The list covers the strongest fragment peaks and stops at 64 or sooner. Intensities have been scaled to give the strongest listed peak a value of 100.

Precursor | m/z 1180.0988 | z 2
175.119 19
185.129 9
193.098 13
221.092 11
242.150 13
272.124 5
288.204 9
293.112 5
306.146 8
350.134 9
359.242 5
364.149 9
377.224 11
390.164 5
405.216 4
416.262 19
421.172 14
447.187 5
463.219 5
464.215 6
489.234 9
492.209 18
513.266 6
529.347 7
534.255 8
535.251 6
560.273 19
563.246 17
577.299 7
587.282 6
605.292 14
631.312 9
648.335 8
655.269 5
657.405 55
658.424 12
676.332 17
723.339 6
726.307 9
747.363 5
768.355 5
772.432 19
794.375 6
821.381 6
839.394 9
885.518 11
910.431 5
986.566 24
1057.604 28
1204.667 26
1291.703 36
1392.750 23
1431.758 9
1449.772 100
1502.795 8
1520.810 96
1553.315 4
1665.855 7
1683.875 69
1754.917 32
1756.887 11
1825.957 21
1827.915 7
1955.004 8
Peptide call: ALGYEAAYAGTSFATLDQLGALR
Estimated confidence: firm, 99%
Modified residues: none | Molecular formula: C106H163N27O34 | Calculated mass: 2358.1856 Da | Intensity explained: 82% | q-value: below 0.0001 | Protein: Uncharacterized protein (FRAAL6597, Q0RBG6) | Residues: 334-356 | Organism: Frankia alni | Neutral mass: 2358.183 Da
Ions assigned:
175.119	y1
185.129	b2
193.098	int GY-CO
221.092	int GY
242.150	b3
272.124	int EAA
288.204	y2
293.112	int YE
306.146	int AAY
350.134	int GYE
359.242	y3
364.149	int YEA
405.216	b4
416.262	y4
421.172	int GYEA
463.219	int LGYE
529.347	y5
534.255	b5
577.299	a6
587.282	b6-H2O
605.292	b6
648.335	a7
657.405	y6
676.332	b7
772.432	y7
821.381	b8-H2O
839.394	b8
885.518	y8
910.431	b9
986.566	y9
1057.604	y10
1204.667	y11
1291.703	y12
1392.750	y13
1431.758	y14-H2O
1449.772	y14
1502.795	y15-H2O
1520.810	y15
1665.855	y16-H2O
1683.875	y16
1754.917	y17
1825.957	y18
1955.004	y19

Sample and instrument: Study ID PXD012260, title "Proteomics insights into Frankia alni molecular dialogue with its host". This sample is of Frankia alni ACN14a origin. Recorded for this sample: strain: ACN14a. Enzymatic digestion was performed using trypsin. MS used: Q Exactive.